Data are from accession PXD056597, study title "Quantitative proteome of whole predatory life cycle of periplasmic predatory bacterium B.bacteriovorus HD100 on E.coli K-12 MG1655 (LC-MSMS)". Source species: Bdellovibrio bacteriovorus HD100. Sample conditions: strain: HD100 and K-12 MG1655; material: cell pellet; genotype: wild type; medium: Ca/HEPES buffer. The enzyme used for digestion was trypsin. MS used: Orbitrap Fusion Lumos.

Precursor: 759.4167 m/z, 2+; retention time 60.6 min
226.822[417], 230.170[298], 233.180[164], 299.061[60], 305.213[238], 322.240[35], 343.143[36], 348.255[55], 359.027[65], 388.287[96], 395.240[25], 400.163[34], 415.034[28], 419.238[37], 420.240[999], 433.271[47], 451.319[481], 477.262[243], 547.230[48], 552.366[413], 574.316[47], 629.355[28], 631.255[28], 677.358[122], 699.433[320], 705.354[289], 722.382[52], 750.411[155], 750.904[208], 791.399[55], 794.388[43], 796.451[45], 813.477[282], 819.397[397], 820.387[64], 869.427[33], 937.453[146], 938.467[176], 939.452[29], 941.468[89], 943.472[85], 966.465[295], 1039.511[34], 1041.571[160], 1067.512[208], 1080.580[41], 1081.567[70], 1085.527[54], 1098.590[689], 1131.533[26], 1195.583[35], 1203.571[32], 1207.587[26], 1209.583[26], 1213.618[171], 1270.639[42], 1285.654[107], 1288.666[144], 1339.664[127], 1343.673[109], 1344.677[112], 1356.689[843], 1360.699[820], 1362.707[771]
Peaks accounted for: 305.213 whole tag | 343.143 internal PMN | 400.163 internal GPMN | 420.240 b1 | 451.319 y1 | 477.262 b2 | 552.366 y2 | 574.316 b3 | 677.358 a4 | 699.433 y3 | 705.354 b4 | 750.411 precursor-H2O++ | 750.904 precursor-NH3++ | 791.399 a5 | 796.451 y4-NH3 | 813.477 y4 | 819.397 b5 | 938.467 a6 | 966.465 b6 | 1039.511 a7 | 1041.571 y6 | 1067.512 b7 | 1080.580 y7-H2O | 1081.567 y7-NH3 | 1098.590 y7
Proposed sequence: [TMTpro]-DGPMNFTK[TMTpro] (99%)
Theoretical neutral mass: 1516.8205 Da
Precursor error: -1.1 ppm
Explained intensity: 53%
Neutral mass: 1516.819 Da
Residues whose order the peaks leave open: none